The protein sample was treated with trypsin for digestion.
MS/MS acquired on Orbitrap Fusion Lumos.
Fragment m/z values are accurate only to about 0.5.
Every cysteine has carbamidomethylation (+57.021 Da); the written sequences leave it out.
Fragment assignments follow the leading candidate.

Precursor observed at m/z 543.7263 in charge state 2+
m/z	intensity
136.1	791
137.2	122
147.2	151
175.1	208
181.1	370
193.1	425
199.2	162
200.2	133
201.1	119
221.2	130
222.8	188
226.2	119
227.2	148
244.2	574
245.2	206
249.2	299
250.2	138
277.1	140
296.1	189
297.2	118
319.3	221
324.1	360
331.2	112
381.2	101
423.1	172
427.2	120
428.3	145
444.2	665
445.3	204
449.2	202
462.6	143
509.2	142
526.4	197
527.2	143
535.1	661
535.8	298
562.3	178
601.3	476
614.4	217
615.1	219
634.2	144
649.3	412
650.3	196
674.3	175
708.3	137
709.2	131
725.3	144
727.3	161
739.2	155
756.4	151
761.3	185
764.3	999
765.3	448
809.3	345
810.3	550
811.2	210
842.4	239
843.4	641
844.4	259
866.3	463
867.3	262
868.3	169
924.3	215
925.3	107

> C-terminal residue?
That is arginine (R).

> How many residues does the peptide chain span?
The peptide is 9 residues long.

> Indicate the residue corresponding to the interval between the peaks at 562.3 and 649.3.
Measured gap 87.0 versus residue mass 87.0: a match to serine (S).

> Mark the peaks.
ion	m/z
y(1)	175.1
y(3)	449.2
y(4)	562.3
y(5)	649.3
y(6)	809.3
y(7)	866.3
b(2)	221.2
a(2)	193.1
precursor-H2O(2+)	535.1
imm Y	136.1
y(5) isotope	650.3
y(7) isotope	867.3

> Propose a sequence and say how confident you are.
GYGCSICNR (confidence 0.99)

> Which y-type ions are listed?
y1, y3, y4, y5, y6 and y7.

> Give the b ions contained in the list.
b2.

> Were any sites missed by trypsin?
Zero.

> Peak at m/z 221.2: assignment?
The peak at m/z 221.2 is b(2): the first 2 residues (GY), charge 1+.